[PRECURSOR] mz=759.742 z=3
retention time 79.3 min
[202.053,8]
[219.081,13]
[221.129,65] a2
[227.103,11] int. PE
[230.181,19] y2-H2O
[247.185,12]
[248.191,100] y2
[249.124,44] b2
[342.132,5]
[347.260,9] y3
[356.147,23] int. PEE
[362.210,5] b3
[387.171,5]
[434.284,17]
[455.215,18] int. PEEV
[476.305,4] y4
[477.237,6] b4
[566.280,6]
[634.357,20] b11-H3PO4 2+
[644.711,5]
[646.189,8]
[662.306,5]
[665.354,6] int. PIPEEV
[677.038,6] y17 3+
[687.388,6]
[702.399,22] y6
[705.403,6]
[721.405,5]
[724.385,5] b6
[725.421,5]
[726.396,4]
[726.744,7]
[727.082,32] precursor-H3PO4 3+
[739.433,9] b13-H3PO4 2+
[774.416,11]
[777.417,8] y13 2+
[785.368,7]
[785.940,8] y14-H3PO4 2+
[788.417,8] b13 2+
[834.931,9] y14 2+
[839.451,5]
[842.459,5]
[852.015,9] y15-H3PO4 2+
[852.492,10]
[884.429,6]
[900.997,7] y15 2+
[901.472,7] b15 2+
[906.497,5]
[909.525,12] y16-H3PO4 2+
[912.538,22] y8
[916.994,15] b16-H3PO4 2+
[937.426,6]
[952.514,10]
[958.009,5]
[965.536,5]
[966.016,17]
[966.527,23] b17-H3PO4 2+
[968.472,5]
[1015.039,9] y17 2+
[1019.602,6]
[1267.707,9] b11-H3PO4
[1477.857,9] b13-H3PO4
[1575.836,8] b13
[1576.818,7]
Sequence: TFLDK[Label:2H(4)]DAQR[Label:13C(6)]LS[Phospho]PIPEEVPK[Label:2H(4)]
Est. probability: 99%
Also possible: none
PTMs: a SILAC label on K5, a heavy SILAC label on R9, phosphorylation on S11 and a SILAC label on K19
Monoisotopic mass: 2276.2001 Da
Explained intensity: 71%
Backbone bonds with an ion: 10 of 18
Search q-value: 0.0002
Order not shown by the fragments: T1-F2, A7-S11, P12-I13, P14-E15, P18-K19

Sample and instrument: Sample from Homo sapiens. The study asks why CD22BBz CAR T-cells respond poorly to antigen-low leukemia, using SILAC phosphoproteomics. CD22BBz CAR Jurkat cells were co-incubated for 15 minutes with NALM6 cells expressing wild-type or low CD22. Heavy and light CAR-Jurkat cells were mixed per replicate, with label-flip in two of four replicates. Sample details: strain: Jurkat (CD22BBz CAR clone) co-incubated with NALM6; material: cells; time: 15 min co-incubation; extract: phosphopeptides (TiO2 and Fe-NTA enrichment); fraction: high pH fraction 11. enzyme=trypsin. Note that the data were acquired on Q Exactive HF-X with HCD fragmentation.